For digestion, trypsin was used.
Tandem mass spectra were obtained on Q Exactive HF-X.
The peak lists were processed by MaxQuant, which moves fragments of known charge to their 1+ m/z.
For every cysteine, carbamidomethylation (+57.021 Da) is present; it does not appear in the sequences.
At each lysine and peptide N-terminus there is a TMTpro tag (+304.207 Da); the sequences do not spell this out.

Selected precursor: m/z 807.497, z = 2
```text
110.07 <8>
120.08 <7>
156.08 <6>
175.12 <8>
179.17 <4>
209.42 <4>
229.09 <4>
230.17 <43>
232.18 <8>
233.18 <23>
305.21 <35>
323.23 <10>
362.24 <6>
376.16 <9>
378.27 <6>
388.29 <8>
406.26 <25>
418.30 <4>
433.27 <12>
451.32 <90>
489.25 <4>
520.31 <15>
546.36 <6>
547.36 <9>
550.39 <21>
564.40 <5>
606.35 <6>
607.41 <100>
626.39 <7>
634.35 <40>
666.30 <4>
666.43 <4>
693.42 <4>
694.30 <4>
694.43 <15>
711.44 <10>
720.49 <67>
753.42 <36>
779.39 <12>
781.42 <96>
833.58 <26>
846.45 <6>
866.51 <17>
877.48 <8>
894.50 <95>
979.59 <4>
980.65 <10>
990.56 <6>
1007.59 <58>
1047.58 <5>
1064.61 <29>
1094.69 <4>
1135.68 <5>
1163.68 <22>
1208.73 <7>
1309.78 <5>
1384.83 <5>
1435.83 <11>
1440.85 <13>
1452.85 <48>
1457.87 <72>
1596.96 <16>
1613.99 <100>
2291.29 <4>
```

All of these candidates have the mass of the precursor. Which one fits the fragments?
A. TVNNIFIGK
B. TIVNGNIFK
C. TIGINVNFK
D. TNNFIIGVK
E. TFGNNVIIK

Answer: D (TNNFIIGVK).

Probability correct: 0.99
Fragment ions:
Imm-F	120.08
internal-NN	229.09
tag ion	305.21
internal-NNF	376.16
a1	378.27
b1	406.26
y1	451.32
internal-NNFI	489.25
b2	520.31
y2	550.39
a3	606.35
y3	607.41
b3	634.35
y4	720.49
a4	753.42
b4	781.42
y5	833.58
a5	866.51
b5-NH3	877.48
b5	894.50
a6	979.59
y6	980.65
b6-NH3	990.56
b6	1007.59
b7-NH3	1047.58
b7	1064.61
y7	1094.69
a8	1135.68
b8	1163.68
y8	1208.73
p	1613.99